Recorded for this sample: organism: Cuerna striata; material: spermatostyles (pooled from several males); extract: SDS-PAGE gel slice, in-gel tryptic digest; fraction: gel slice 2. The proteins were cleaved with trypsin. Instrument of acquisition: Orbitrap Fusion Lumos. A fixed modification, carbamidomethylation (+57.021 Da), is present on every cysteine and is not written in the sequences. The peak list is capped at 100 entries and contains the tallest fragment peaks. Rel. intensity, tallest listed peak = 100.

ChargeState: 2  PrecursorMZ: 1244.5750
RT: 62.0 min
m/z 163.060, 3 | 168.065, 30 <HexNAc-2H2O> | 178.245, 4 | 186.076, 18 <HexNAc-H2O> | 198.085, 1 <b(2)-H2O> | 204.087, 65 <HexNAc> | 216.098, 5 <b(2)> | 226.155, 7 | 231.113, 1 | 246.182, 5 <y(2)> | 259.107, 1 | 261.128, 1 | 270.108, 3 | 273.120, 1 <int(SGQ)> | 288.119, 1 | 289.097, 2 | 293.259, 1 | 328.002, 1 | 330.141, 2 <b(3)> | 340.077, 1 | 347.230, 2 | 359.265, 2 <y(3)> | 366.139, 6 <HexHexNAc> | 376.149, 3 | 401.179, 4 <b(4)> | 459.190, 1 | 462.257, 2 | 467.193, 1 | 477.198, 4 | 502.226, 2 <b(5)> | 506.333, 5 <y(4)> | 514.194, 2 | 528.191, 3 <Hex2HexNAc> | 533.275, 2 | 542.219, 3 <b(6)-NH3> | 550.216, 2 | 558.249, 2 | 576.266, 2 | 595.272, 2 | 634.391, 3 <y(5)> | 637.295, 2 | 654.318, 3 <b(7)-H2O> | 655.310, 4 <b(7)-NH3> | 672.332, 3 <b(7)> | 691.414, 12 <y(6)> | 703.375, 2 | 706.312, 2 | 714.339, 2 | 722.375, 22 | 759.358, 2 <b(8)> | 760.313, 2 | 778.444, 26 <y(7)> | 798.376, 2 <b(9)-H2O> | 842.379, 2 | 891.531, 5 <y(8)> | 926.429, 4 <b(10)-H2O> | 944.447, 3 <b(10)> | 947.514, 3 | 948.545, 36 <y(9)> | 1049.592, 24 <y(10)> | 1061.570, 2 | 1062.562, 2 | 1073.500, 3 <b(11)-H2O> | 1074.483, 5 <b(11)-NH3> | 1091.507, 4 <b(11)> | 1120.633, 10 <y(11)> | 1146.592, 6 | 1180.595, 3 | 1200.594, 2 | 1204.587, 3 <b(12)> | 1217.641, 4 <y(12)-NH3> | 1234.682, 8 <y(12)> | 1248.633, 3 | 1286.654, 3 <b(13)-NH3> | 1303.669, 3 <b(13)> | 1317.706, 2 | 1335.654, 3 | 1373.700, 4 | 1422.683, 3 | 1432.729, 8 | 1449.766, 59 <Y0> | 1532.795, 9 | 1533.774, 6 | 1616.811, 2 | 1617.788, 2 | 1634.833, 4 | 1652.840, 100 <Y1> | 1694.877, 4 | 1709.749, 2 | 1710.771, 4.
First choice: SQNATGLSGQFIVK plus an N-glycan near 1038 Da; its composition is open (0.90)
Precursor neutral mass: 2487.135 Da